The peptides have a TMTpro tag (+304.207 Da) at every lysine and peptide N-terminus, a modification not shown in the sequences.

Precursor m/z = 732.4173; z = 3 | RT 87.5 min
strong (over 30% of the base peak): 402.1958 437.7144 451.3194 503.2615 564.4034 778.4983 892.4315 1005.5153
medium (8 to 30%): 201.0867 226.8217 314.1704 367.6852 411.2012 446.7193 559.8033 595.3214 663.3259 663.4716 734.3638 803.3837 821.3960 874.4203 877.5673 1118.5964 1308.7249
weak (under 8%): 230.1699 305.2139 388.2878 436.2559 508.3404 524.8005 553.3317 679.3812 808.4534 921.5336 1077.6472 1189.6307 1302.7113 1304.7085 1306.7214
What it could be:
1) EGGDASAILAEVDVLK - 99%
PTMs: only the fixed ones
Formula: C84[13C]14H165N19[15N]4O32
Calculated monoisotopic mass: 2194.2342 Da
Explained intensity: 59%
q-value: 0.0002
Protein's organism: Bdellovibrio bacteriovorus
Fragment annotation: 451.3194 is y1, 564.4034 is y2, 663.4716 is y3, 778.4983 is y4, 877.5673 is y5, 1077.6472 is y7, 663.3259 is b4, 734.3638 is b5, 821.3960 is b6, 892.4315 is b7, 1005.5153 is b8, 1118.5964 is b9, 1189.6307 is b10, 803.3837 is b6-H2O, 874.4203 is b7-H2O, 201.0867 is int(AE), 314.1704 is int(LAE), 305.2139 is cleaved tag

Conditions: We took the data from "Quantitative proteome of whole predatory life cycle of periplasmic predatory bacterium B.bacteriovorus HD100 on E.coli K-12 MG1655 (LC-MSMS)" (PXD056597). Source species: Bdellovibrio bacteriovorus HD100. Conditions of this sample: strain: HD100 and K-12 MG1655; material: cell pellet; genotype: wild type; medium: Ca/HEPES buffer. Protease used: trypsin. Instrument: Orbitrap Fusion Lumos.